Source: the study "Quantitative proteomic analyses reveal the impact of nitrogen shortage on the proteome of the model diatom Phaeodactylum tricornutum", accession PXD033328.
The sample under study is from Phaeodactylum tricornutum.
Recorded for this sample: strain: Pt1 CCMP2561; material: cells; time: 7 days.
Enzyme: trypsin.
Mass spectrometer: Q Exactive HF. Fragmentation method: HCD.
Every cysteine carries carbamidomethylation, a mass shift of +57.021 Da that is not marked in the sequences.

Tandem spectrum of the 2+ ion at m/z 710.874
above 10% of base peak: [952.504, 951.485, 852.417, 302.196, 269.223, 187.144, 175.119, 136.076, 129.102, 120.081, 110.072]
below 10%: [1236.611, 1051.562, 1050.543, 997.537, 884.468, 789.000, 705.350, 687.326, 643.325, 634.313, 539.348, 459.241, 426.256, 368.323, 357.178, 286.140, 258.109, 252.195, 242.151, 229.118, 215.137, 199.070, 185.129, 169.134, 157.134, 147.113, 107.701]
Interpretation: IAGEVVFASVSADR, 99%
Formula: C62H101N17O21 | Monoisotopic mass: 1419.7358 Da | Intensity explained: 34% | Protein: RRM domain-containing protein (PTTT1_LOCUS54879, A0A8J9TH01) | Residues whose order the peaks leave open: I1-A2, S9-D13
Labelled peaks: y1 (175.119) | y6 (634.313) | y7 (705.350) | y8 (852.417) | y9 (951.485) | y10 (1050.543) | y12 (1236.611) | b2 (185.129) | b3 (242.151) | a2 (157.134) | int(AGE) (258.109) | int(GEV) (286.140) | int(AGEV) (357.178) | imm F (120.081)